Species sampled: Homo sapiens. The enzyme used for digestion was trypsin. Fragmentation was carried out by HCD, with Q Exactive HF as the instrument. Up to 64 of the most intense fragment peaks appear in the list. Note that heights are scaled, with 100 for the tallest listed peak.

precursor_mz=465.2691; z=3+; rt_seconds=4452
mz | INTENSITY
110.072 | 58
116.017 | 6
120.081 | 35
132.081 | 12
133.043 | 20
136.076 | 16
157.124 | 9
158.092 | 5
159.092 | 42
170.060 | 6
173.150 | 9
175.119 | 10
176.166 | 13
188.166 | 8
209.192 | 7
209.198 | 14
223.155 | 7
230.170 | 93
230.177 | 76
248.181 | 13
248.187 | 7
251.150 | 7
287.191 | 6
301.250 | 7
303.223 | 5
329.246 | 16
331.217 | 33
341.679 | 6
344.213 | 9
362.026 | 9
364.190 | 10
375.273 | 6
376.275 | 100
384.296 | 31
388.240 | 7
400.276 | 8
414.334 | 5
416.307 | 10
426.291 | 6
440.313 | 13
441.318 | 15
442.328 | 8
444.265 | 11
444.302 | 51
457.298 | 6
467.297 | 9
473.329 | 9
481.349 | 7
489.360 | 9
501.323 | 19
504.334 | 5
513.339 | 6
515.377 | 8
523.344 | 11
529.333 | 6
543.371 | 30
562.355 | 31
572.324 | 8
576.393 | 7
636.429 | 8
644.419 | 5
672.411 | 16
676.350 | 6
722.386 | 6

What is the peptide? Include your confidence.
[+229.1629]-TLVEC[+57.0215]WK[+229.1629] - 98%

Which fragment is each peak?
376.275 [y_1+], 230.170 [whole tag], 444.302 [b_2+], 159.092 [Imm-W], 331.217 [b_1+], 562.355 [y_2+], 543.371 [b_3+], 133.043 [Imm-C(cam)], 672.411 [b_4+], 416.307 [a_2+], 515.377 [a_3+], 722.386 [y_3+], 426.291 [b_2-H2O+], 303.223 [a_1+], 644.419 [a_4+]